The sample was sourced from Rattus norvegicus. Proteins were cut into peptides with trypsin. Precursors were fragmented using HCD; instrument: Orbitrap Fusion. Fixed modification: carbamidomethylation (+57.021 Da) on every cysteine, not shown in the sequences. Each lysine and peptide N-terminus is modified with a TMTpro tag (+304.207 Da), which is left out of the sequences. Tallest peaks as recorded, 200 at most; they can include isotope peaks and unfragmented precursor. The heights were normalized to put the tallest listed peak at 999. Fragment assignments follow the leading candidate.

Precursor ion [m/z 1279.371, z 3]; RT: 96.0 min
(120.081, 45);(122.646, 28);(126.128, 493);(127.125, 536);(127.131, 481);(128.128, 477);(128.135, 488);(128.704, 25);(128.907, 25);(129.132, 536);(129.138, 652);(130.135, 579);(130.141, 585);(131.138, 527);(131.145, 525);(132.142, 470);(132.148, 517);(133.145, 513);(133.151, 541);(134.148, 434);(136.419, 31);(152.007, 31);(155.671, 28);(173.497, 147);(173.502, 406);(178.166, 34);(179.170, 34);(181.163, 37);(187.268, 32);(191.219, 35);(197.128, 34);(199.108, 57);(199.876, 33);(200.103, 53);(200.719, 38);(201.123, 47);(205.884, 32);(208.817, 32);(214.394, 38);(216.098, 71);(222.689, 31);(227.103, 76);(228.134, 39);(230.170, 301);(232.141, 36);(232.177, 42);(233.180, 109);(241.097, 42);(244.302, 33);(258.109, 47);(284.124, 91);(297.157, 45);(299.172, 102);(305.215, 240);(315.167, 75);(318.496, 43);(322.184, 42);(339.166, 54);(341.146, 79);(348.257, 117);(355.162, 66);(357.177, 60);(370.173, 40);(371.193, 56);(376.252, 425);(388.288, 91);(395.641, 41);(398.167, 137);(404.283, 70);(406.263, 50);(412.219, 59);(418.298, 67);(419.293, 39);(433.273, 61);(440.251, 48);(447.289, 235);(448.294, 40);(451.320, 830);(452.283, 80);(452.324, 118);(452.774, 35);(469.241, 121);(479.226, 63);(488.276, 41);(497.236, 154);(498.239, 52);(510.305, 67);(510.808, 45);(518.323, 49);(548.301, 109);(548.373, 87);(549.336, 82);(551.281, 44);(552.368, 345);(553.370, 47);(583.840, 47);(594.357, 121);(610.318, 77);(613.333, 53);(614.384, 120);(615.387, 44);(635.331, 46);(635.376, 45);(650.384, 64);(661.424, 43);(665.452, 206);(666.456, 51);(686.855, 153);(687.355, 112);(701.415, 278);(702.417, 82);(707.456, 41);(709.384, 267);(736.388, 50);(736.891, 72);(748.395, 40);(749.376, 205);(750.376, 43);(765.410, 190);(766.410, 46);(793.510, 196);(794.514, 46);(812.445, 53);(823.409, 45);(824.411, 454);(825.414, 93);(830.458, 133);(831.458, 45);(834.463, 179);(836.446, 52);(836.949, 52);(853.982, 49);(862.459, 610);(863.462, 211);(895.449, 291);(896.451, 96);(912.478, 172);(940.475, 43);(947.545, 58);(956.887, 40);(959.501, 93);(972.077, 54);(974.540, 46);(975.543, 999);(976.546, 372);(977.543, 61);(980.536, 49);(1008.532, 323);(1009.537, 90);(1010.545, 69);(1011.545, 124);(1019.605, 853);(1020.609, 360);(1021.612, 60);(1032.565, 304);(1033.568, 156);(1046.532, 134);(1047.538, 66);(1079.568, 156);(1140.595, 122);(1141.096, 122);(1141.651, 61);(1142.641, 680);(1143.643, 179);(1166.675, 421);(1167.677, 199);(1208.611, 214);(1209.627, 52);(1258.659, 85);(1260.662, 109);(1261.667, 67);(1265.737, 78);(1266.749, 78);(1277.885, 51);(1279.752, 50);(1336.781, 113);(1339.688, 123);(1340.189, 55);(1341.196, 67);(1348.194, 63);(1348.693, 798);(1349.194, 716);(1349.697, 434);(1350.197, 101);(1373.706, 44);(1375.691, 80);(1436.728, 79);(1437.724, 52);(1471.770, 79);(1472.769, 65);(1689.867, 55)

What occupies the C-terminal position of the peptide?
K, lysine.

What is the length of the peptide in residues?
32 residues long.

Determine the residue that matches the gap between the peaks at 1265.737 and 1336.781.
For a gap of 71.044, the match is alanine (A), with residue mass 71.037.

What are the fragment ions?
451.320 -> y1 +K, 552.368 -> y2 +T, 665.452 -> y3 +L, 793.510 -> y5 +GA, 1019.605 -> y7 +PE, 510.305 -> y7^2, 1166.675 -> y8 +F, 583.840 -> y8^2, 1265.737 -> y9 +V, 1336.781 -> y10 +A, 433.273 -> b1 +Q, 548.301 -> b2 +D, 635.331 -> b3 +S, 749.376 -> b4 +N, 862.459 -> b5 +L, 975.543 -> b6 +I, 1032.565 -> b7 +G, 1258.659 -> b9 +PE, 1471.770 -> b12 +GGV, 452.774 -> y6-H2O^2, 834.463 -> a5, 947.545 -> a6, 258.109 -> int EGA, 284.124 -> int GPE, 297.157 -> int SNL-H2O, 299.172 -> int VQA, 315.167 -> int SNL, 341.146 -> int GPEG, 355.162 -> int PEGA, 371.193 -> int EGAL, 120.081 -> Imm-F, 305.215 -> tag ion, 126.128 -> tag reporter, 127.125 -> tag reporter, 127.131 -> tag reporter, 128.128 -> tag reporter, 128.135 -> tag reporter, 129.132 -> tag reporter, 129.138 -> tag reporter, 130.135 -> tag reporter, 130.141 -> tag reporter, 131.138 -> tag reporter, 131.145 -> tag reporter, 132.142 -> tag reporter, 132.148 -> tag reporter, 133.145 -> tag reporter, 133.151 -> tag reporter, 134.148 -> tag reporter, 452.324 -> y1 isotope, 510.808 -> y7^2 isotope, 553.370 -> y2 isotope, 666.456 -> y3 isotope, 750.376 -> b4 isotope, 794.514 -> y5 isotope, 863.462 -> b5 isotope, 976.546 -> b6 isotope, 977.543 -> b6 2nd isotope, 1020.609 -> y7 isotope, 1021.612 -> y7 2nd isotope, 1033.568 -> b7 isotope, 1167.677 -> y8 isotope, 1266.749 -> y9 isotope, 1472.769 -> b12 isotope

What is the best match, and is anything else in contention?
QDSNLIGPEGGVLSSTVVSQVQAVFPEGALTK
Conf.: high

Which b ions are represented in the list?
b1, b2, b3, b4, b5, b6, b7, b9 and b12.

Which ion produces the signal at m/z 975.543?
The ion at m/z 975.543 is b6, corresponding to the first 6 residues (QDSNLI), charge 1+.

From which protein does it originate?
Ankyrin 2 (Ank2, F1M5N3), residues 1122 to 1153 (not unique: other genes encoding it, 1).